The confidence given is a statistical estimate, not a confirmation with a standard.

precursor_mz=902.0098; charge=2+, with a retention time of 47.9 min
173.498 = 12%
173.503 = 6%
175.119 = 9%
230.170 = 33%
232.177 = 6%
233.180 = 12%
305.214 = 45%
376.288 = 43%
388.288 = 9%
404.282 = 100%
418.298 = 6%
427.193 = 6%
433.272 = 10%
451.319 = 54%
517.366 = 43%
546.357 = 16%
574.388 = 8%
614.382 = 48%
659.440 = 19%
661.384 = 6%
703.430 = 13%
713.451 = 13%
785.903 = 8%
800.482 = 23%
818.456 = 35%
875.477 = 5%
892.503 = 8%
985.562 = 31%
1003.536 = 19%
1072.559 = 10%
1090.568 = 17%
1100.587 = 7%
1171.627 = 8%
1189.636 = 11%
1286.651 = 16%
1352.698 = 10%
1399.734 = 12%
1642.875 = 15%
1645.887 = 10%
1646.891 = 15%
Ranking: {"(+304.21)-VIGEDGQSVYK(+304.21)": 0.99}
PTMs: a TMTpro tag on the N-terminus and a TMTpro tag on K11
Formula: C68[13C]14H133N15[15N]4O25
Monoisotopic mass: 1802.0071 Da
Intensity explained: 74%
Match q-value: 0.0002
Protein: Serine/threonine-protein kinase TBK1 (Tbk1, D4A7D3)
Observed mass: 1802.005 Da
Labelled peaks: intact tag at 305.214 | a1 at 376.288 | b1 at 404.282 | y1 at 451.319 | b2 at 517.366 | b3 at 574.388 | y2 at 614.382 | b4 at 703.430 | y3 at 713.451 | y4 at 800.482 | b5 at 818.456 | b6 at 875.477 | y6 at 985.562 | b7 at 1003.536 | b8-H2O at 1072.559 | b8 at 1090.568 | y7 at 1100.587 | b9-H2O at 1171.627 | b9 at 1189.636 | y9 at 1286.651 | b10 at 1352.698 | y10 at 1399.734

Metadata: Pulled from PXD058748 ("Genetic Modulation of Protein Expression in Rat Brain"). Species sampled: Rattus norvegicus. Conditions of this sample: material: whole brain. The digest was prepared with trypsin. Recorded with HCD fragmentation (instrument: Orbitrap Fusion).